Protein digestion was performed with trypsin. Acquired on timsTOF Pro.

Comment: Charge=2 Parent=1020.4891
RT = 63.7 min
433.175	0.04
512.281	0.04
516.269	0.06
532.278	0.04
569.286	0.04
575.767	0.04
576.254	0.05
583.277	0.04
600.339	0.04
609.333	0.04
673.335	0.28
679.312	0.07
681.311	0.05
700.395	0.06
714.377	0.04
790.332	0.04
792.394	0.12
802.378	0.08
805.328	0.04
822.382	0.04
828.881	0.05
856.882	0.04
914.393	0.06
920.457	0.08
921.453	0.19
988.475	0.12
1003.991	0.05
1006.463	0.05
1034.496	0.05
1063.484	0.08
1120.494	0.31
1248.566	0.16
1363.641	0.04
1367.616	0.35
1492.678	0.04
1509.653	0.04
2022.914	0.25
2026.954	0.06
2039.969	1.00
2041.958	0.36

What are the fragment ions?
[(512.281, "y(5)-64"), (532.278, "b(5)"), (609.333, "y(6)-64"), (673.335, "y(6)"), (679.312, "b(6)"), (792.394, "b(7)"), (802.378, "y(7)"), (856.882, "y(16)^2"), (914.393, "y(17)^2"), (920.457, "b(8)"), (988.475, "y(9)-18"), (1006.463, "y(9)"), (1034.496, "b(10)"), (1063.484, "y(10)"), (1120.494, "y(11)"), (1248.566, "y(12)"), (1367.616, "b(13)")]

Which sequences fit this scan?
  VIDGFM(ox)IQGGGFEPGM(ox)QPK (98%)

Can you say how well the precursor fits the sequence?
Error +7.1 ppm vs. calculated m/z 1020.4819.

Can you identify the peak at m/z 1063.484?
At m/z 1063.484: y(10), corresponding to the last 10 residues (GGFEPGMQPK), charge 1+.